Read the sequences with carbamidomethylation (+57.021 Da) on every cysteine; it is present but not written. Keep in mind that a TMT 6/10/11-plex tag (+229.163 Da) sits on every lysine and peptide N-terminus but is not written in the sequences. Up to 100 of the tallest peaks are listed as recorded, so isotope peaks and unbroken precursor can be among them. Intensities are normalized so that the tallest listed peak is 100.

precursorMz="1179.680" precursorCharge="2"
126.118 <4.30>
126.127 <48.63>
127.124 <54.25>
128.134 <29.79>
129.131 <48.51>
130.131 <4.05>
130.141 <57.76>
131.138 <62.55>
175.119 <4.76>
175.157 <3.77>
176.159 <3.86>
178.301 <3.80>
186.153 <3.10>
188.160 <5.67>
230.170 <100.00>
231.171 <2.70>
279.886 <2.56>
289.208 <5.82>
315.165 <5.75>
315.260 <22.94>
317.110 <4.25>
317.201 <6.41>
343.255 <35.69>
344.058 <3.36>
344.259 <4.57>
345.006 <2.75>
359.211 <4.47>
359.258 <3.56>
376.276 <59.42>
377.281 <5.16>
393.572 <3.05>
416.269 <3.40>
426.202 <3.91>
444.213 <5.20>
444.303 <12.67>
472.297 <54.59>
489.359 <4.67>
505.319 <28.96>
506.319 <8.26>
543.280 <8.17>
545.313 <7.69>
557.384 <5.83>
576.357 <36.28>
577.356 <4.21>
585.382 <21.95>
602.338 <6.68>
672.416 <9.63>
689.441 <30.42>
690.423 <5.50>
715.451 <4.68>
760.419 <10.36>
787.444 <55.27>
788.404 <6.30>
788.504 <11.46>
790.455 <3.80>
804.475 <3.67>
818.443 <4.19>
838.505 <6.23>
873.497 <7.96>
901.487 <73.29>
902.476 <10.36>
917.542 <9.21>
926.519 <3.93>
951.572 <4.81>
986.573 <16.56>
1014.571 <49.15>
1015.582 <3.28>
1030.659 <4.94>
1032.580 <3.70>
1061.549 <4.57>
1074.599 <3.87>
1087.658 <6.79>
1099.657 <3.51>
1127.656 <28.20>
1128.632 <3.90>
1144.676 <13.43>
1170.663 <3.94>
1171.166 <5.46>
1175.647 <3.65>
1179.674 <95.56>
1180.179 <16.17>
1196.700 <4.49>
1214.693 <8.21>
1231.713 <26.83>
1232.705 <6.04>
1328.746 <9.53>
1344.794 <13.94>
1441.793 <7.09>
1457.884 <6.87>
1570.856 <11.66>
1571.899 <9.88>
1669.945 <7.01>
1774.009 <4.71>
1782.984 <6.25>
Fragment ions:
  376.28 y1
  505.32 y2
  576.36 y3
  689.44 y4
  788.50 y5
  917.54 y6
  1087.66 y8
  1144.68 y9
  1231.71 y10
  1344.79 y11
  1457.88 y12
  343.26 b1
  472.30 b2
  585.38 b3
  672.42 b4
  787.44 b5
  901.49 b6
  1014.57 b7
  1127.66 b8
  1214.69 b9
  1328.75 b11
  1570.86 b13
  1669.95 b14
  315.26 a1
  444.30 a2
  557.38 a3
  986.57 a7
  1099.66 a8
  1170.66 p-H2O++
  315.17 int. ISGG
  317.11 int. SDN
  230.17 tag ion
  126.12 reporter ion
  126.13 reporter ion
  127.12 reporter ion
  128.13 reporter ion
  129.13 reporter ion
  130.13 reporter ion
  130.14 reporter ion
  131.14 reporter ion
  231.17 tag ion M+1
  344.26 b1 M+1
  377.28 y1 M+1
  506.32 y2 M+1
  577.36 y3 M+1
  1015.58 b7 M+1
  1171.17 p-H2O++ M+1
Candidates:
- LELSDNIISGGLEVLAEK [0.99]
Elemental formula: C99[13C]8H182N22[15N]2O34 | Bonds covered: 17 of 17 | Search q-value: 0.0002 | Neutral mass: 2357.345 Da | Residues whose order the peaks leave open: none

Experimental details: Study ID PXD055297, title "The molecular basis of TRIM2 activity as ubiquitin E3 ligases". The study's record names Homo sapiens and Mus musculus. Recorded for this sample: method: TMT isobaric labelling, high pH reversed-phase fractionation, nanoLC-MS/MS DDA; fraction: fraction 3. Enzymatic digestion was performed using trypsin. The method of fragmentation was HCD.